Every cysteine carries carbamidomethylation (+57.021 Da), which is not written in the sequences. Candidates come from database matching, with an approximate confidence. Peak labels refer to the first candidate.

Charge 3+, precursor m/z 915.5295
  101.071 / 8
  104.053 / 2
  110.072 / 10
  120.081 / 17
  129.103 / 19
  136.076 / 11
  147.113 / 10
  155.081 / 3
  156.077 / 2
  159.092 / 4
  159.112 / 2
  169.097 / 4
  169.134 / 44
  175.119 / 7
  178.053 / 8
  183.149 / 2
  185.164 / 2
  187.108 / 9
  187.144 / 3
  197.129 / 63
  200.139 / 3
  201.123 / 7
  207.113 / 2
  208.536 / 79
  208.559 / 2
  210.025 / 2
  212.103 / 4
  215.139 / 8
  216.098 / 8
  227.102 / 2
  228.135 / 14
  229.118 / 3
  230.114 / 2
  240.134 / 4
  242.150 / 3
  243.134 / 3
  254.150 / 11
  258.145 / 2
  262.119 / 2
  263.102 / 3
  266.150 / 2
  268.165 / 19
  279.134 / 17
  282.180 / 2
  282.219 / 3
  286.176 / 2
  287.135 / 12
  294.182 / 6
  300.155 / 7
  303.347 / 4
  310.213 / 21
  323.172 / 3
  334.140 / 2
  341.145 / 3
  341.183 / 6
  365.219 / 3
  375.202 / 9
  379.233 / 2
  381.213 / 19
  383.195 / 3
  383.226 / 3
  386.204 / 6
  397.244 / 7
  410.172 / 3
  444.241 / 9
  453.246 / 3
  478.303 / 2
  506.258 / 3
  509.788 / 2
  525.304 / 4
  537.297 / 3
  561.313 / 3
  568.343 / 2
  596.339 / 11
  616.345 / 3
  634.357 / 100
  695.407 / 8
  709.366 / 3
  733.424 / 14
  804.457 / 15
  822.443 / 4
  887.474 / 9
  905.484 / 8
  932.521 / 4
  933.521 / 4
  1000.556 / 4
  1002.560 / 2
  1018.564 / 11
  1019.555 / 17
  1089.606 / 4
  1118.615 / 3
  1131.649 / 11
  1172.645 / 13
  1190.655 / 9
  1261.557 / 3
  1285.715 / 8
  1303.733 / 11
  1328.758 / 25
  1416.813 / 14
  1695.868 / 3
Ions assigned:
101.071 imm(Q)
110.072 imm(H)
120.081 imm(F)
129.103 y1-18
147.113 y1
159.112 a2
169.097 b2-18
187.108 b2
228.135 internal IGG
240.134 internal GVT-18
254.150 internal VPG
258.145 internal GVT
268.165 b3-18
286.176 b3
287.135 internal SQA
294.182 y2
310.213 internal PVI
341.183 internal PGVS
365.219 b4-18
381.213 y3
383.226 b4
386.204 internal SQAV
397.244 internal PVIS
525.304 internal PVISQ
537.297 y5
561.313 internal PVIGGH
596.339 internal PVISQA
634.357 y6
733.424 y7
804.457 y8
932.521 y9
933.521 b10
1019.555 y10
1089.606 b12
1172.645 b13-18
1190.655 b13
1285.715 b14-18
1303.733 b14
1328.758 y13
1416.813 b15
Best match: VSVPVIGGHSGVTIIPVISQAVPGVSFK
Estimated confidence: secure, 98%
Modified residues: none | Molecular formula: C127H210N32O35 | Theoretical neutral mass: 2743.5636 Da | Mass error: +1.1 ppm | Cleavages seen: 17 of 27 | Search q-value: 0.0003 | Precursor neutral mass: 2743.567 Da

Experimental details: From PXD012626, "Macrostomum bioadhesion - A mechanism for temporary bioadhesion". The analysed material came from Macrostomum lignano. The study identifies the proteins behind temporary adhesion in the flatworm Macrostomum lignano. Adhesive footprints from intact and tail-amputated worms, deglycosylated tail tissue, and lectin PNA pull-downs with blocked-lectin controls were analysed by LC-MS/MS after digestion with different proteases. Proteolytic enzyme: trypsin. The peptide ions were fragmented by HCD; the mass spectrometer was Q Exactive.